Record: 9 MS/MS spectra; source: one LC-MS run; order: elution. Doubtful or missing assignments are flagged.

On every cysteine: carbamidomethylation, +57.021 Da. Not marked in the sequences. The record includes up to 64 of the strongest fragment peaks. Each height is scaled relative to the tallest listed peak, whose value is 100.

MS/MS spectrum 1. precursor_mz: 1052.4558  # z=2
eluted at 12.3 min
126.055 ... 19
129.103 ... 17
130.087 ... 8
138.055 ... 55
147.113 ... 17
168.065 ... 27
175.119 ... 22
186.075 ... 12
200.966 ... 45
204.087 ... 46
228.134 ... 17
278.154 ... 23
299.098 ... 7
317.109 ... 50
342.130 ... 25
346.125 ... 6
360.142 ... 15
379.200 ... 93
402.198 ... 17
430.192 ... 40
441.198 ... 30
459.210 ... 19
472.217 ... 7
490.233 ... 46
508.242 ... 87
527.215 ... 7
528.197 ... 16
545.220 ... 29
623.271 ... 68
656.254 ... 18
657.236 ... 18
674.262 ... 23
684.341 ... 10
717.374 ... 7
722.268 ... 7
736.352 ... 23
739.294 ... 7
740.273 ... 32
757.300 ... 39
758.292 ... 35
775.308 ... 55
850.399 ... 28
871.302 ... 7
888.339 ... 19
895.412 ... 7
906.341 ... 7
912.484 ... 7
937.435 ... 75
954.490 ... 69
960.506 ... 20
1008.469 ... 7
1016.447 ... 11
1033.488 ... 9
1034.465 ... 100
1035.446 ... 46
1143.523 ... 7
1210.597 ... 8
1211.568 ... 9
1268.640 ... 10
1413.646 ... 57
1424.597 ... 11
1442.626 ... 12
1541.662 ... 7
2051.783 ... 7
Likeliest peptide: not identified

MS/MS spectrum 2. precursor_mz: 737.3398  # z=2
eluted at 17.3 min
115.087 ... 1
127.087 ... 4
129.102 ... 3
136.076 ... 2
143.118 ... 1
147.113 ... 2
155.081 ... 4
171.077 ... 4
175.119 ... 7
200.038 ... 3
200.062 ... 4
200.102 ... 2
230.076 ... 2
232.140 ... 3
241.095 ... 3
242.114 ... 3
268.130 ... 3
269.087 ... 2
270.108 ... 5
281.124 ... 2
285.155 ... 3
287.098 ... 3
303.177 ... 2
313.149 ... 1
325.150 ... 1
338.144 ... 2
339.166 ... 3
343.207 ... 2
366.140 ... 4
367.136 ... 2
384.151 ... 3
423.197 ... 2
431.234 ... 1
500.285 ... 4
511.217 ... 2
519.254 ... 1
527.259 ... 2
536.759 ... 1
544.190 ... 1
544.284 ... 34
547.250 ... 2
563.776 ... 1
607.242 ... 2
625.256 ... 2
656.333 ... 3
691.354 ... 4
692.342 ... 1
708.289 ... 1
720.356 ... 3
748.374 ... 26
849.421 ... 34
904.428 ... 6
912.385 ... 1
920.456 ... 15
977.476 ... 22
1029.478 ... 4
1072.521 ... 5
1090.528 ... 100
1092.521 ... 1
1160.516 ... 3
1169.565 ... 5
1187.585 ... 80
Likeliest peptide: no peptide assigned

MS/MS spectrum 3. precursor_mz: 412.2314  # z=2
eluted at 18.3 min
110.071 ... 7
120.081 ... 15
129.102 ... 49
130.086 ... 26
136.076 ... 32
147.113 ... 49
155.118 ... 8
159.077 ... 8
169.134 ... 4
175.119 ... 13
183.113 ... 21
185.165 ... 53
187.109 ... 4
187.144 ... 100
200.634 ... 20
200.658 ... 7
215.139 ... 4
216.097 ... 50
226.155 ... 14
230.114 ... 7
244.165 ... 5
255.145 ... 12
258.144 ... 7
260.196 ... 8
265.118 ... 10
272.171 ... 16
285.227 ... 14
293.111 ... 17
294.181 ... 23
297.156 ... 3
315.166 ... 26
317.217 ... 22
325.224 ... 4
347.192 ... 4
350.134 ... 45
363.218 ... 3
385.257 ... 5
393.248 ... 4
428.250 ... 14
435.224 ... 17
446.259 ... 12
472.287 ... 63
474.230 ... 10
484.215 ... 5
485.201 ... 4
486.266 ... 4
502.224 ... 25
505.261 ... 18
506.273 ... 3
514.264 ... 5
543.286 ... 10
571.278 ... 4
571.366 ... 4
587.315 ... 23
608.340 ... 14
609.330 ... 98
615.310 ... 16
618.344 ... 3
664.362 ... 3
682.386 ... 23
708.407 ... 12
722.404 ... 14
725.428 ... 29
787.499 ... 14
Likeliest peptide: TLYEGLK
P(correct): 98%
Elemental formula: C38H62N8O12
Cleavages seen: 6 of 6
Residues whose order the peaks leave open: none
Peak annotations:
110.071 ... 7 "unassigned"
120.081 ... 15 "unassigned"
129.102 ... 49 "y1-H2O"
130.086 ... 26 "y1-NH3"
136.076 ... 32 "imm. Y"
147.113 ... 49 "y1"
155.118 ... 8 "unassigned"
159.077 ... 8 "unassigned"
169.134 ... 4 "unassigned"
175.119 ... 13 "unassigned"
183.113 ... 21 "unassigned"
185.165 ... 53 "unassigned"
187.109 ... 4 "unassigned"
187.144 ... 100 "a2"
200.634 ... 20 "unassigned"
200.658 ... 7 "unassigned"
215.139 ... 4 "b2"
216.097 ... 50 "unassigned"
226.155 ... 14 "unassigned"
230.114 ... 7 "unassigned"
244.165 ... 5 "unassigned"
255.145 ... 12 "unassigned"
258.144 ... 7 "unassigned"
260.196 ... 8 "y2"
265.118 ... 10 "unassigned"
272.171 ... 16 "unassigned"
285.227 ... 14 "unassigned"
293.111 ... 17 "unassigned"
294.181 ... 23 "unassigned"
297.156 ... 3 "unassigned"
315.166 ... 26 "unassigned"
317.217 ... 22 "y3"
325.224 ... 4 "unassigned"
347.192 ... 4 "unassigned"
350.134 ... 45 "internal YEG"
363.218 ... 3 "unassigned"
385.257 ... 5 "unassigned"
393.248 ... 4 "unassigned"
428.250 ... 14 "y4-H2O"
435.224 ... 17 "unassigned"
446.259 ... 12 "y4"
472.287 ... 63 "unassigned"
474.230 ... 10 "unassigned"
484.215 ... 5 "unassigned"
485.201 ... 4 "unassigned"
486.266 ... 4 "unassigned"
502.224 ... 25 "unassigned"
505.261 ... 18 "unassigned"
506.273 ... 3 "unassigned"
514.264 ... 5 "unassigned"
543.286 ... 10 "unassigned"
571.278 ... 4 "unassigned"
571.366 ... 4 "unassigned"
587.315 ... 23 "unassigned"
608.340 ... 14 "unassigned"
609.330 ... 98 "y5"
615.310 ... 16 "unassigned"
618.344 ... 3 "unassigned"
664.362 ... 3 "unassigned"
682.386 ... 23 "unassigned"
708.407 ... 12 "unassigned"
722.404 ... 14 "y6"
725.428 ... 29 "unassigned"
787.499 ... 14 "unassigned"

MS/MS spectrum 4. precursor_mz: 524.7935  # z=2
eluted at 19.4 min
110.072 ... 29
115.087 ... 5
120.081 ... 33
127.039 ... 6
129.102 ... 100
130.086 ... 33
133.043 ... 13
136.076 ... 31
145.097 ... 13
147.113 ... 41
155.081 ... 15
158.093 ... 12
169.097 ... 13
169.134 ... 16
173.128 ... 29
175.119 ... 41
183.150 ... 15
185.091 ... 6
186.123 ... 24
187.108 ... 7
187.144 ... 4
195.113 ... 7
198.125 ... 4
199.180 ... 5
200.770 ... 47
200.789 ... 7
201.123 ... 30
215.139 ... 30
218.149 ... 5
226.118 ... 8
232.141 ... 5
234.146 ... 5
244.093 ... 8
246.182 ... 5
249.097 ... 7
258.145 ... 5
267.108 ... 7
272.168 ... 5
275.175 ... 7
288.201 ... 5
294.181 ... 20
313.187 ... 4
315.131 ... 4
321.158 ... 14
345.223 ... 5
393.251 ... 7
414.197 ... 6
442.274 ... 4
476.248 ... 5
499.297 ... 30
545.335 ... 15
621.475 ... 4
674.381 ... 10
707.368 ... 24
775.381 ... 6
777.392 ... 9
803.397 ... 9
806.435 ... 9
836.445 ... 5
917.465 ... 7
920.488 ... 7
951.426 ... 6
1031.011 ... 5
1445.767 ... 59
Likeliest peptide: KNVVDQAFK
P(correct): 90%
Elemental formula: C47H77N13O14
Cleavages seen: 5 of 8
Residues whose order the peaks leave open: V4-A7
Peak annotations:
110.072 ... 29 "unassigned"
115.087 ... 5 "unassigned"
120.081 ... 33 "imm. F"
127.039 ... 6 "unassigned"
129.102 ... 100 "y1-H2O"
130.086 ... 33 "y1-NH3"
133.043 ... 13 "unassigned"
136.076 ... 31 "unassigned"
145.097 ... 13 "unassigned"
147.113 ... 41 "y1"
155.081 ... 15 "unassigned"
158.093 ... 12 "unassigned"
169.097 ... 13 "unassigned"
169.134 ... 16 "unassigned"
173.128 ... 29 "unassigned"
175.119 ... 41 "unassigned"
183.150 ... 15 "unassigned"
185.091 ... 6 "unassigned"
186.123 ... 24 "unassigned"
187.108 ... 7 "unassigned"
187.144 ... 4 "unassigned"
195.113 ... 7 "unassigned"
198.125 ... 4 "unassigned"
199.180 ... 5 "unassigned"
200.770 ... 47 "unassigned"
200.789 ... 7 "unassigned"
201.123 ... 30 "unassigned"
215.139 ... 30 "unassigned"
218.149 ... 5 "unassigned"
226.118 ... 8 "b2-NH3"
232.141 ... 5 "unassigned"
234.146 ... 5 "unassigned"
244.093 ... 8 "unassigned"
246.182 ... 5 "unassigned"
249.097 ... 7 "unassigned"
258.145 ... 5 "unassigned"
267.108 ... 7 "unassigned"
272.168 ... 5 "unassigned"
275.175 ... 7 "unassigned"
288.201 ... 5 "unassigned"
294.181 ... 20 "y2"
313.187 ... 4 "unassigned"
315.131 ... 4 "unassigned"
321.158 ... 14 "unassigned"
345.223 ... 5 "unassigned"
393.251 ... 7 "unassigned"
414.197 ... 6 "unassigned"
442.274 ... 4 "unassigned"
476.248 ... 5 "y4-NH3"
499.297 ... 30 "unassigned"
545.335 ... 15 "unassigned"
621.475 ... 4 "unassigned"
674.381 ... 10 "unassigned"
707.368 ... 24 "y6"
775.381 ... 6 "unassigned"
777.392 ... 9 "unassigned"
803.397 ... 9 "unassigned"
806.435 ... 9 "y7"
836.445 ... 5 "unassigned"
917.465 ... 7 "unassigned"
920.488 ... 7 "y8"
951.426 ... 6 "unassigned"
1031.011 ... 5 "unassigned"
1445.767 ... 59 "unassigned"

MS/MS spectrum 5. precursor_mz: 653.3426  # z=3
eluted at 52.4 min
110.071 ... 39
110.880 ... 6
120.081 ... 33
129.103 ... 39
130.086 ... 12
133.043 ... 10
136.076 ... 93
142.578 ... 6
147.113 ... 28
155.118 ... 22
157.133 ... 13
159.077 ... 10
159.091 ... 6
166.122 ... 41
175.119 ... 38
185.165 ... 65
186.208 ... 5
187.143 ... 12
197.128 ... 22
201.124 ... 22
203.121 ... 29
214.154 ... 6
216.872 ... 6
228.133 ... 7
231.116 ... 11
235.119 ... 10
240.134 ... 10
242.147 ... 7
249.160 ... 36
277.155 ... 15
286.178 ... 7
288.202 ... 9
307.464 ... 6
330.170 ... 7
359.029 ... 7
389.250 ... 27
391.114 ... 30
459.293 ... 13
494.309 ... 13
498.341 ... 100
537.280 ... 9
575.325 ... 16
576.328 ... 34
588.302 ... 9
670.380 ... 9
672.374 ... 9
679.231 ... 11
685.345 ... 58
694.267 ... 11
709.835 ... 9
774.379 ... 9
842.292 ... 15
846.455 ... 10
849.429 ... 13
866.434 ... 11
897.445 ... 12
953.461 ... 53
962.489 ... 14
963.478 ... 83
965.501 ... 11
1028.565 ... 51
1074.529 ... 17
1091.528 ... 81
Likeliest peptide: unknown

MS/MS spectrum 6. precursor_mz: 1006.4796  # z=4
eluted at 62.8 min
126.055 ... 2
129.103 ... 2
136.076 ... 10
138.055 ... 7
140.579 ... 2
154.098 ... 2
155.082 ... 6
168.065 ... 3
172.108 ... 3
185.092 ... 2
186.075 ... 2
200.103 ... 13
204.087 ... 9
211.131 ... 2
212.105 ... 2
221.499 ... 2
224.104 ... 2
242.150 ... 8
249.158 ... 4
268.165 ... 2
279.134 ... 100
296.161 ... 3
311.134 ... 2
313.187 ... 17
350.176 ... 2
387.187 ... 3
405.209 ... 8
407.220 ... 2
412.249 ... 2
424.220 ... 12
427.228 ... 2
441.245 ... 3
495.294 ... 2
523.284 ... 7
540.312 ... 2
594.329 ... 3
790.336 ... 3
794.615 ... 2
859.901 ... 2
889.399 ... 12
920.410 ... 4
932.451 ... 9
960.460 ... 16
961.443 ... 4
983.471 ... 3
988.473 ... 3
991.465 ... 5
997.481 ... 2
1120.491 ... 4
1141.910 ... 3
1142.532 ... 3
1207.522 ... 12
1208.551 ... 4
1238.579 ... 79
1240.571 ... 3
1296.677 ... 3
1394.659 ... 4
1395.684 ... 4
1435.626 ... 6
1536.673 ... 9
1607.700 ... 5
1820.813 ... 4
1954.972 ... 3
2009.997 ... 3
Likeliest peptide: QAIQVAQFNQVSHAPGGYPSGPSGSYGVPSRPSGSYGAPY
P(correct): 60%
Peak annotations:
126.055 ... 2 "unassigned"
129.103 ... 2 "unassigned"
136.076 ... 10 "imm. Y"
138.055 ... 7 "unassigned"
140.579 ... 2 "unassigned"
154.098 ... 2 "unassigned"
155.082 ... 6 "internal PG"
168.065 ... 3 "unassigned"
172.108 ... 3 "a2"
185.092 ... 2 "internal PS"
186.075 ... 2 "unassigned"
200.103 ... 13 "b2"
204.087 ... 9 "unassigned"
211.131 ... 2 "unassigned"
212.105 ... 2 "unassigned"
221.499 ... 2 "unassigned"
224.104 ... 2 "unassigned"
242.150 ... 8 "internal IQ"
249.158 ... 4 "unassigned"
268.165 ... 2 "unassigned"
279.134 ... 100 "y2"
296.161 ... 3 "b3-NH3"
311.134 ... 2 "unassigned"
313.187 ... 17 "b3"
350.176 ... 2 "unassigned"
387.187 ... 3 "unassigned"
405.209 ... 8 "unassigned"
407.220 ... 2 "unassigned"
412.249 ... 2 "unassigned"
424.220 ... 12 "b4-NH3"
427.228 ... 2 "internal QVAQ"
441.245 ... 3 "b4"
495.294 ... 2 "unassigned"
523.284 ... 7 "b5-NH3"
540.312 ... 2 "b5"
594.329 ... 3 "b6-NH3"
790.336 ... 3 "unassigned"
794.615 ... 2 "unassigned"
859.901 ... 2 "unassigned"
889.399 ... 12 "unassigned"
920.410 ... 4 "unassigned"
932.451 ... 9 "unassigned"
960.460 ... 16 "unassigned"
961.443 ... 4 "unassigned"
983.471 ... 3 "unassigned"
988.473 ... 3 "unassigned"
991.465 ... 5 "unassigned"
997.481 ... 2 "unassigned"
1120.491 ... 4 "unassigned"
1141.910 ... 3 "unassigned"
1142.532 ... 3 "unassigned"
1207.522 ... 12 "unassigned"
1208.551 ... 4 "unassigned"
1238.579 ... 79 "y12"
1240.571 ... 3 "unassigned"
1296.677 ... 3 "b12-H2O"
1394.659 ... 4 "y14"
1395.684 ... 4 "unassigned"
1435.626 ... 6 "unassigned"
1536.673 ... 9 "unassigned"
1607.700 ... 5 "unassigned"
1820.813 ... 4 "unassigned"
1954.972 ... 3 "unassigned"
2009.997 ... 3 "unassigned"

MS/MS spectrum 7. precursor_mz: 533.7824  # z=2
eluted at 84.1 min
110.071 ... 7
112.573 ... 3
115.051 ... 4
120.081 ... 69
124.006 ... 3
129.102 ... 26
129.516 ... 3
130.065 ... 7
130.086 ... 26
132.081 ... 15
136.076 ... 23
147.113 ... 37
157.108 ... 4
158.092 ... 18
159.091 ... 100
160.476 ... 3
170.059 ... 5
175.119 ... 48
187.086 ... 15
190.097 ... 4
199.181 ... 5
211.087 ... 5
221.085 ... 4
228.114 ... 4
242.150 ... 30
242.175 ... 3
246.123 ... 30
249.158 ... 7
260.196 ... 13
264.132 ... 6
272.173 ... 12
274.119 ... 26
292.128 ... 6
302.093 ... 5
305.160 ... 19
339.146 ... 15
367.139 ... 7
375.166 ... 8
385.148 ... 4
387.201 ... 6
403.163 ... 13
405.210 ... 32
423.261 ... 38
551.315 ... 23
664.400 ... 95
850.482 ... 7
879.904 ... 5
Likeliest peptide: [Acetyl]-SSWIQYIK
P(correct): 95%
Elemental formula: C51H75N11O14
Cleavages seen: 6 of 7
Residues whose order the peaks leave open: S1-S2
Peak annotations:
110.071 ... 7 "unassigned"
112.573 ... 3 "unassigned"
115.051 ... 4 "unassigned"
120.081 ... 69 "unassigned"
124.006 ... 3 "unassigned"
129.102 ... 26 "y1-H2O"
129.516 ... 3 "unassigned"
130.065 ... 7 "unassigned"
130.086 ... 26 "y1-NH3"
132.081 ... 15 "unassigned"
136.076 ... 23 "imm. Y"
147.113 ... 37 "y1"
157.108 ... 4 "unassigned"
158.092 ... 18 "unassigned"
159.091 ... 100 "imm. W"
160.476 ... 3 "unassigned"
170.059 ... 5 "unassigned"
175.119 ... 48 "unassigned"
187.086 ... 15 "unassigned"
190.097 ... 4 "unassigned"
199.181 ... 5 "unassigned"
211.087 ... 5 "unassigned"
221.085 ... 4 "unassigned"
228.114 ... 4 "unassigned"
242.150 ... 30 "internal IQ"
242.175 ... 3 "unassigned"
246.123 ... 30 "internal SW-CO"
249.158 ... 7 "unassigned"
260.196 ... 13 "y2"
264.132 ... 6 "internal QY-CO"
272.173 ... 12 "unassigned"
274.119 ... 26 "internal SW"
292.128 ... 6 "internal QY"
302.093 ... 5 "unassigned"
305.160 ... 19 "unassigned"
339.146 ... 15 "unassigned"
367.139 ... 7 "unassigned"
375.166 ... 8 "a3"
385.148 ... 4 "b3-H2O"
387.201 ... 6 "internal SWI"
403.163 ... 13 "b3"
405.210 ... 32 "internal IQY"
423.261 ... 38 "y3"
551.315 ... 23 "y4"
664.400 ... 95 "y5"
850.482 ... 7 "y6"
879.904 ... 5 "unassigned"

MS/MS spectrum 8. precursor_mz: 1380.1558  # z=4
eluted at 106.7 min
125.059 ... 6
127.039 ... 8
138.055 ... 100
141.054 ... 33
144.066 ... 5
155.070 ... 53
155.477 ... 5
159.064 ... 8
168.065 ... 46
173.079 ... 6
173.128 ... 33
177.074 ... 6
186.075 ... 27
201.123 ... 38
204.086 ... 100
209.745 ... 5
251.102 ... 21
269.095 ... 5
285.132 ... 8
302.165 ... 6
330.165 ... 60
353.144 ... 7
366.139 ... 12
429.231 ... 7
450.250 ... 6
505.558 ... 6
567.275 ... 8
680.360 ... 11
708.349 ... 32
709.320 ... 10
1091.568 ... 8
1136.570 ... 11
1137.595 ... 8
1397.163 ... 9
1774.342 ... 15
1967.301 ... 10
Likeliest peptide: unknown

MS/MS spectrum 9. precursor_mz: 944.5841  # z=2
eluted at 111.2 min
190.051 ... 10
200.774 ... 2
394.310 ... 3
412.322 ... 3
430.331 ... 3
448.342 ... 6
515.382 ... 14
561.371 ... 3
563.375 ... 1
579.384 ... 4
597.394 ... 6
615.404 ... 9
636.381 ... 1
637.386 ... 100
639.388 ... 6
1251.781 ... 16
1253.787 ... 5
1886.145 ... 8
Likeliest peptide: no confident match

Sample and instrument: The specimen is from Apis mellifera. The study asks why honey bees selected for royal jelly production raise far more queens, focusing on sensory differences in nurse bees. Antennal proteomes of nurse bees from unselected Italian bees and royal jelly bees (3 colonies each) were compared by label-free quantification. Digestion: trypsin. Acquisition instrument: Q Exactive.